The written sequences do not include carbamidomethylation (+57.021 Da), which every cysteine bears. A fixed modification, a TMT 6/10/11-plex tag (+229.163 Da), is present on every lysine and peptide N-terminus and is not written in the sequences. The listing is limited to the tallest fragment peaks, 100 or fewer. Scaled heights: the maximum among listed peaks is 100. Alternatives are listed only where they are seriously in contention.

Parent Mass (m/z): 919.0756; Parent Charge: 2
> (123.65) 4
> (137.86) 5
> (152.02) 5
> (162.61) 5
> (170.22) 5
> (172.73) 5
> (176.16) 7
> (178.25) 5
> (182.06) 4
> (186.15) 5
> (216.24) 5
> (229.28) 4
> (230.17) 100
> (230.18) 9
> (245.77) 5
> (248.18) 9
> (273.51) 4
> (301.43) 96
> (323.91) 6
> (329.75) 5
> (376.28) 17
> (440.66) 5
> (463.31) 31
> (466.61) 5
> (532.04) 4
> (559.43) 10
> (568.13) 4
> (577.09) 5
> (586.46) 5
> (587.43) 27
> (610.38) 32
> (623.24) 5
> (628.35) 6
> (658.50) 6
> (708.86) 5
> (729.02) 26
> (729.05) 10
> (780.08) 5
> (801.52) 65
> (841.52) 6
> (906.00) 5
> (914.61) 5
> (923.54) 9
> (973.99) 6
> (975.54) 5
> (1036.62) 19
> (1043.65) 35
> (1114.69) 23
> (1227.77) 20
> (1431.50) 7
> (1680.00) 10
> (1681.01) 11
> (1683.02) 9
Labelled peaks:
376.28 y1 +K
463.31 y2 +S
610.38 y3 +F
923.54 y6 +EAI
1036.62 y7 +I
587.43 b1 +K
801.52 b3 +VD
914.61 b4 +I
1043.65 b5 +E
1114.69 b6 +A
1227.77 b7 +I
559.43 a1
658.50 a2
230.17 tag ion
Peptide candidates:
#1 KVDIEAIFSK, very high, 99%
Mods: only the fixed ones | Theoretical neutral mass: 1836.1329 Da | Precursor mass error: +2.0 ppm | Bonds covered: 8 of 9 | Source protein: RNA-binding Raly-like protein (Ralyl, Q8BTF8) | Residues: 35-44 | Taxon: Mus musculus | Order not shown by the fragments: V2-D3

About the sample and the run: The specimen is from Mus musculus. Conditions of this sample: run type: fraction series; material: hippocampus; time: 12 months of age; extract: RIPA-insoluble fraction (8 M urea, 2% SDS); tmt mix: wild type and N40K transgenic; fraction: 34. The digest was prepared with trypsin. Spectra from Q Exactive HF, fragmentation method HCD.